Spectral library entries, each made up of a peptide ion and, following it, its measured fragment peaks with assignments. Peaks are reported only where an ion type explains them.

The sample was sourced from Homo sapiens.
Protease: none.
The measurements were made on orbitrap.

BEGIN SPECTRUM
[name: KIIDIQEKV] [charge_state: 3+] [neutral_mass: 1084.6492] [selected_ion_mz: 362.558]
m/z (Th) | Relative intensity | Annotation
84.044 | 15 | imm(E-18)
84.082 | 40 | imm(K-17)
86.097 | 100 | imm(L/I)
88.040 | 4 | imm(D)
101.072 | 8 | imm(Q)
101.108 | 2 | a1
118.087 | 2 | y1
214.192 | 2 | a2
224.178 | 4 | b2-18
242.188 | 3 | b2
246.181 | 12 | y2
327.278 | 3 | a3
337.263 | 3 | b3-18
342.202 | 2 | int. IID
355.270 | 7 | b3
357.214 | 9 | y3-18
375.226 | 6 | y3
442.305 | 4 | a4
452.290 | 4 | b4-18
453.275 | 4 | b4-17
470.298 | 47 | b4
485.273 | 8 | y4-18
486.263 | 29 | y4-17
503.285 | 5 | y4
583.385 | 5 | b5
END SPECTRUM
Reliability: 0.99